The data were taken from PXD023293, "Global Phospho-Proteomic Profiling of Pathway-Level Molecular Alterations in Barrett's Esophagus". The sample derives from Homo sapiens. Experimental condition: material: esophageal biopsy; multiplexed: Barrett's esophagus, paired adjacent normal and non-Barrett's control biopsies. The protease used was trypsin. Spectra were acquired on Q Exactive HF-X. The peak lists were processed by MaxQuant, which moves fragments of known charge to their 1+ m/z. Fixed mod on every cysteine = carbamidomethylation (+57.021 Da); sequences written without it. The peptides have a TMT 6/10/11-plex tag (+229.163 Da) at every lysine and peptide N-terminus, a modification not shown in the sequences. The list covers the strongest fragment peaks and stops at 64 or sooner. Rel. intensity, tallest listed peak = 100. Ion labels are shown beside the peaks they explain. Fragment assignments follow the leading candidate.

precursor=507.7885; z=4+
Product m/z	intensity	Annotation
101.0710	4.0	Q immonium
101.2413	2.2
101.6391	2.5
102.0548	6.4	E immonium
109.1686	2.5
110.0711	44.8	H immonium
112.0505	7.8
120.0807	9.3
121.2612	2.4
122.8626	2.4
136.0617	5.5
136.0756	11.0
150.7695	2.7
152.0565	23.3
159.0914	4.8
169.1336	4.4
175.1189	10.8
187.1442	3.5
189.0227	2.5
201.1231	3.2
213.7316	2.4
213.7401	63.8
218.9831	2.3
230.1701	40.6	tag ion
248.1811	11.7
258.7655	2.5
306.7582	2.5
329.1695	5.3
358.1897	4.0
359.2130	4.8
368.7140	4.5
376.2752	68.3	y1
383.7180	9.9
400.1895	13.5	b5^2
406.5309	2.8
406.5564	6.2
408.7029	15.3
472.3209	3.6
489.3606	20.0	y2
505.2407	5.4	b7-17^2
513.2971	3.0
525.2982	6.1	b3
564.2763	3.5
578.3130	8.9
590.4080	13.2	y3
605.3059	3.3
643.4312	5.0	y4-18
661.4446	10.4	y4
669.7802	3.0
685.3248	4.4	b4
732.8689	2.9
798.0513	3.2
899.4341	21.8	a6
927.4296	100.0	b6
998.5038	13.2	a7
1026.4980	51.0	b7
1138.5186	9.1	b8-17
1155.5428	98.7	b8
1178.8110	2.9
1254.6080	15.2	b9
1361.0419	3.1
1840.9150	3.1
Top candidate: GTHCNQVEVIATLK, almost certain, 99%
Modified residues: only the fixed ones | Mass error: +0.5 ppm | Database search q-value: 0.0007 | Species: Homo sapiens